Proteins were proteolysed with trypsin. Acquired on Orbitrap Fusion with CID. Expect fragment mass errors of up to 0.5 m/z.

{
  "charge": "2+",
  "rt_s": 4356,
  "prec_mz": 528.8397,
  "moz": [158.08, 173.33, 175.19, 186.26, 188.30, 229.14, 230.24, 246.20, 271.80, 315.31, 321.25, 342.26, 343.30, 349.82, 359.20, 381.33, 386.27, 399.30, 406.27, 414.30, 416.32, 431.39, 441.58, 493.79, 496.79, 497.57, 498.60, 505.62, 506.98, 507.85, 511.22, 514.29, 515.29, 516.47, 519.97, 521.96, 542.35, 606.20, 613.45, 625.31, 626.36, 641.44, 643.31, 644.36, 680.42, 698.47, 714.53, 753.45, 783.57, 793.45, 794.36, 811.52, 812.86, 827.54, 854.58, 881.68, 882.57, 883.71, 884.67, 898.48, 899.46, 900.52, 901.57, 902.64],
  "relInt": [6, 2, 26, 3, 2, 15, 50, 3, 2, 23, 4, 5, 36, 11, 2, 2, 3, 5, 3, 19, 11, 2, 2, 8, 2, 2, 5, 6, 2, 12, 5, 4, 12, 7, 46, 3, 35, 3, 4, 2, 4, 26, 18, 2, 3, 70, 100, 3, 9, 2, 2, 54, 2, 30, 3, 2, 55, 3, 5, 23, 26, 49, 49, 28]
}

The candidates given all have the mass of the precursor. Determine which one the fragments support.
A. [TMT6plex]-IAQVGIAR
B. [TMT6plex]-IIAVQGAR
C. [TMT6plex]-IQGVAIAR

Which one? A, [TMT6plex]-IAQVGIAR. b and y ion matches: 14 for A, 8 for B and 8 for C.

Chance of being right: 99%
Marked peaks:
158.08 → y(1)-NH3
175.19 → y(1)
229.14 → y(2)-NH3
246.20 → y(2)
315.31 → a(1)
342.26 → y(3)-NH3
343.30 → b(1)
359.20 → y(3)
386.27 → a(2)
399.30 → y(4)-NH3
414.30 → b(2)
416.32 → y(4)
514.29 → a(3)
515.29 → y(5)
519.97 → precursor-H2O^2+
542.35 → b(3)
613.45 → a(4)
626.36 → y(6)-NH3
641.44 → b(4)
643.31 → y(6)
644.36 → y(6) iso1
680.42 → b(5)-H2O
698.47 → b(5)
714.53 → y(7)
783.57 → a(6)
793.45 → b(6)-H2O
811.52 → b(6)
854.58 → a(7)
882.57 → b(7)
883.71 → b(7) iso1